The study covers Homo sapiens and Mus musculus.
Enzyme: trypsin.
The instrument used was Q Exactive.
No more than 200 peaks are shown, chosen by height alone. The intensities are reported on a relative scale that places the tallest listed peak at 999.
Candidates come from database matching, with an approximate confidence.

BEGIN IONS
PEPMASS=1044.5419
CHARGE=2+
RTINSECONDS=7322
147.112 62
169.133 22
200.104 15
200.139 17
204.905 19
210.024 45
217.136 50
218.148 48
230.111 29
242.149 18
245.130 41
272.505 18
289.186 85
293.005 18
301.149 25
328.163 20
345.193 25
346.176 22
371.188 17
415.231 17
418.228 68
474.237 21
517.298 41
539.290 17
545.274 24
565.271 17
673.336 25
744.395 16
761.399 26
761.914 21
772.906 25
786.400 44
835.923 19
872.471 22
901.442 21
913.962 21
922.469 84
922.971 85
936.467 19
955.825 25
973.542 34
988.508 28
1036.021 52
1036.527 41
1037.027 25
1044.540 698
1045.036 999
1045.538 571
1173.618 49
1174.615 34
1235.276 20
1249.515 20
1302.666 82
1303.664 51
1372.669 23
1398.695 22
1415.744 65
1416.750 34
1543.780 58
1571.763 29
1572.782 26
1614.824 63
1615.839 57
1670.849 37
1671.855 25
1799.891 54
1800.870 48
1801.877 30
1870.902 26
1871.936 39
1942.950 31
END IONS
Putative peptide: LMTQAQLEEATRQAVEAAK [99%]
Formula: C87H150N26O31S | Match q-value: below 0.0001
Peak labels: 147.112 y1, 200.104 int QA, 200.139 y2-H2O, 217.136 a2, 218.148 y2, 230.111 int TQ, 242.149 int QL, 245.130 b2, 289.186 y3, 301.149 int TQA, 328.163 b3-H2O, 346.176 b3, 371.188 int QLE, 418.228 y4, 474.237 b4, 517.298 y5, 545.274 b5, 673.336 b6, 786.400 b14^2, 835.923 b15^2, 913.962 y17-NH3^2, 922.469 y17^2, 922.971 y17^2 13C, 973.542 y9, 1036.021 prec-NH3^2, 1036.527 prec-NH3^2 13C, 1037.027 prec-NH3^2 13C2, 1044.540 prec^2, 1045.036 prec^2 13C, 1045.538 prec^2 13C2, 1173.618 y11, 1174.615 y11 13C, 1302.666 y12, 1303.664 y12 13C, 1372.669 b12, 1398.695 y13-NH3, 1415.744 y13, 1416.750 y13 13C, 1543.780 y14, 1571.763 b14, 1614.824 y15, 1615.839 y15 13C, 1670.849 b15, 1671.855 b15 13C, 1799.891 b16, 1870.902 b17